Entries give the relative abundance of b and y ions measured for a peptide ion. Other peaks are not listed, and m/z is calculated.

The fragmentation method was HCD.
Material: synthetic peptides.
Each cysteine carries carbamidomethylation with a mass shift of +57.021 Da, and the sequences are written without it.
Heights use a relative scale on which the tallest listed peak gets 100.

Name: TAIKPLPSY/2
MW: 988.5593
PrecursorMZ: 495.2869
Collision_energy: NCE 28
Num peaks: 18
173.092 77 b2
182.081 60 y1
269.113 14 y2
286.176 9 b3
312.708 2 b6++
361.234 10 b7++
366.166 70 y3
404.750 5 b8++
409.245 2 y7++
414.271 5 b4
511.324 5 b5
576.303 36 y5
624.408 79 b6
704.398 42 y6
721.461 3 b7
808.493 43 b8
817.482 100 y7
888.519 11 y8

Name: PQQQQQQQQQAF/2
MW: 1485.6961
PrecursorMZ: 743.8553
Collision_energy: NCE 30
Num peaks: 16
166.086 48 y1
226.119 53 b2
237.123 32 y2
354.177 82 b3
365.182 20 y3
482.236 89 b4
493.241 11 y4
610.294 100 b5
621.299 6 y5
738.353 85 b6
749.358 6 y6
866.411 65 b7
877.416 3 y7
994.470 52 b8
1122.529 27 b9
1250.587 6 b10

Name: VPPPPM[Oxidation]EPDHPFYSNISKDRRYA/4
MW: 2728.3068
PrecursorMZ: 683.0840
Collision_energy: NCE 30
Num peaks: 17
197.128 34 b2
283.164 8 y4++
294.181 3 b3
539.611 18 y13+++
565.320 4 y4
585.297 4 y14+++
686.852 5 y11++
760.386 4 y12++
780.367 30 y19+++
808.913 23 y13++
812.718 66 y20+++
845.069 100 y21+++
877.420 20 y22+++
877.442 20 y14++
976.444 4 b9
983.482 7 y16++
1170.047 5 y19++

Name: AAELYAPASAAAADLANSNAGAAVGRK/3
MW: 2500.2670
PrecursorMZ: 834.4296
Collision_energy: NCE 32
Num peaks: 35
143.081 37 b2
147.113 6 y1
272.124 61 b3
360.235 13 y3
365.222 1 y8++
385.208 23 b4
459.304 6 y4
530.341 6 y5
548.271 12 b5
601.378 2 y6
614.841 2 y13++
619.309 5 b6
658.399 8 y7
672.355 2 y14++
707.873 3 y15++
729.437 5 y8
743.392 5 y16++
778.911 7 y17++
814.429 6 y18++
843.480 6 y9
857.945 14 y19++
893.464 6 y20++
930.512 10 y10
941.990 100 y21++
977.509 35 y22++
1044.554 15 y11
1059.040 21 y23++
1115.582 21 y24++
1115.592 21 y12
1228.676 18 y13
1343.703 16 y14
1414.740 18 y15
1485.777 17 y16
1556.814 11 y17
1627.851 3 y18

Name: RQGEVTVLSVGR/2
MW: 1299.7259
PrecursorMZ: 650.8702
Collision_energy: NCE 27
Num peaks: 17
175.119 76 y1
232.140 12 y2
285.167 14 b2
331.209 11 y3
385.711 10 b7++
418.241 13 y4
442.253 7 b8++
471.231 52 b4
485.769 15 b9++
531.325 20 y5
671.347 18 b6
731.441 16 y7
770.416 39 b7
830.509 42 y8
1069.600 29 b10
1126.621 43 b11
1144.632 100 y11

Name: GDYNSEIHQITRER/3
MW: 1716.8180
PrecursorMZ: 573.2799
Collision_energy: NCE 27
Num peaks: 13
173.056 9 b2
175.119 3 y1
336.119 6 b3
337.701 1 y5++
401.730 6 y6++
450.162 3 b4
470.260 14 y7++
526.802 20 y8++
537.194 1 b5
591.323 26 y9++
634.839 93 y10++
691.860 100 y11++
773.392 54 y12++

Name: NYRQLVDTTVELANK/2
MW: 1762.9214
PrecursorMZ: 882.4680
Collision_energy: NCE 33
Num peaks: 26
147.113 31 y1
261.156 94 y2
332.193 55 y3
434.215 11 b3
445.277 31 y4
495.754 15 b8++
495.759 15 y9++
546.278 7 b9++
562.273 5 b4
574.320 27 y5
660.333 25 b11++
675.357 7 b5
716.875 4 b12++
774.426 45 b6
774.436 45 y7
875.483 14 y8
889.453 81 b7
990.500 22 b8
990.510 22 y9
1089.579 5 y10
1091.548 43 b9
1190.616 28 b10
1319.659 100 b11
1432.743 31 b12
1503.780 31 b13
1617.823 6 b14